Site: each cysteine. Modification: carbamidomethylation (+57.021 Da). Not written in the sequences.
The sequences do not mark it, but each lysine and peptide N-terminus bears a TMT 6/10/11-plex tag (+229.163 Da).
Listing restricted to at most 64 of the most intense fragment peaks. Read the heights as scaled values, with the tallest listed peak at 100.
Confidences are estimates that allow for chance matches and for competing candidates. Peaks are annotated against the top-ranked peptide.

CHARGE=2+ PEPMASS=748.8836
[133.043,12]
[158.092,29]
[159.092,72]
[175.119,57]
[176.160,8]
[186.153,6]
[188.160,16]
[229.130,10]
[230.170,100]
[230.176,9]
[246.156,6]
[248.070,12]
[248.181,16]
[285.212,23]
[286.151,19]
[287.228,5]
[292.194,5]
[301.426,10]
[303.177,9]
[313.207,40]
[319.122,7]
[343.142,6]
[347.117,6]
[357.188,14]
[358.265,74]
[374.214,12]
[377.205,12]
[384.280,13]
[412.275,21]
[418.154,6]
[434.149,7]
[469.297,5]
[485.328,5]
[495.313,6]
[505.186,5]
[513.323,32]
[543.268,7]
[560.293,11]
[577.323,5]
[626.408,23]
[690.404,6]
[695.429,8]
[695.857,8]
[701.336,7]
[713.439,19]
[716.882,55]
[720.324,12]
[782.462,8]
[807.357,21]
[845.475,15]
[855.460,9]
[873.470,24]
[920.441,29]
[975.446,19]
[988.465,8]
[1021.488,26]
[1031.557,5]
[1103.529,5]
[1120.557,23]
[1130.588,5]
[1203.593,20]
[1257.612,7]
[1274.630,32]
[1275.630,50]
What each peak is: 175.119 -> y1+; 246.156 -> y2+; 303.177 -> y3+; 374.214 -> y4+; 560.293 -> y5+; 720.324 -> y6+; 807.357 -> y7+; 920.441 -> y8+; 1021.488 -> y9+; 1120.557 -> y10+; 377.205 -> b1+; 577.323 -> b3+; 690.404 -> b4+; 158.092 -> y1-NH3+; 229.130 -> y2-NH3+; 286.151 -> y3-NH3+; 357.188 -> y4-NH3+; 543.268 -> y5-NH3+; 1103.529 -> y10-NH3+; 412.275 -> b2-CH4SO+; 513.323 -> b3-CH4SO+; 626.408 -> b4-CH4SO+; 713.439 -> b5-CH4SO+; 873.470 -> b6-CH4SO+; 1130.588 -> b8-CH4SO+; 716.882 -> precursor-CH4SO++; 418.154 -> internal CWA; 434.149 -> internal SCW; 505.186 -> internal SCWA; 133.043 -> C(cam) immonium; 159.092 -> W immonium; 230.170 -> whole tag
Candidate: M[Oxidation]VTISCWAGAR
ID confidence: confident, 99%
Runners-up: none
PTMs: oxidation on M1; Monoisotopic mass: 1495.7478 Da; Share of listed intensity explained: 60%; Backbone bonds with an ion: 10 of 10; Source protein: Intercellular adhesion molecule 5 (Icam5, Q60625); Location: 339-349; Organism: Mus musculus

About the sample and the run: Sampled organism(s): Mus musculus. Sample details: run type: fraction series; material: hippocampus; time: 12 months of age; extract: RIPA-insoluble fraction (8 M urea, 2% SDS); tmt mix: wild type and N40K transgenic; fraction: 30. The proteins underwent trypsin digestion. Fragment spectra were generated by HCD and measured on Q Exactive HF.